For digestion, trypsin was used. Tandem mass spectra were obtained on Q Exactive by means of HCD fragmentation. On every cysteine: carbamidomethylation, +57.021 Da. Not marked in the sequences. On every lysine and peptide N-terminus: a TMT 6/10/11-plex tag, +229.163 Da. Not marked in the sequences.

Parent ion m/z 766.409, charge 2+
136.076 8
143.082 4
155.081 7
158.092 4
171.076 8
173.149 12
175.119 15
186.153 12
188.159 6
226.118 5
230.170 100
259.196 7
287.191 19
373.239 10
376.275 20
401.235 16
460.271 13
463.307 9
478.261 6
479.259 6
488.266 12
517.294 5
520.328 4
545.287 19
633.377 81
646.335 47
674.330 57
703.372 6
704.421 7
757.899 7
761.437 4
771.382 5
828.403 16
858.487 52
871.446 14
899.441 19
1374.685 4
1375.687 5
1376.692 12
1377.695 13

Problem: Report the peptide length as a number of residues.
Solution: Its length is 12 residues.

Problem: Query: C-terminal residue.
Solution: It is lysine (K).

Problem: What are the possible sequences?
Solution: GNSGEPGAP[Oxidation]GSK
Match confidence: fairly high, 90%

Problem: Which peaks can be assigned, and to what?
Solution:
143.082	internal-P[Oxidation]G-CO
155.081	internal-PG
171.076	internal-P[Oxidation]G
226.118	internal-PGA
230.170	cleaved tag
259.196	a1
287.191	b1
373.239	a2
376.275	y1
401.235	b2
460.271	a3
463.307	y2
488.266	b3
517.294	a4
520.328	y3
545.287	b4
633.377	y4
646.335	a5
674.330	b5
757.899	p-NH3++
761.437	y6
771.382	b6
828.403	b7
858.487	y7
871.446	a8
899.441	b8

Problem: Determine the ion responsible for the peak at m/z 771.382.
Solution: m/z 771.382 is due to b6, that is, the first 6 residues (GNSGEP), charge 1+.

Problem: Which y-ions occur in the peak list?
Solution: y1, y2, y3, y4, y6 and y7.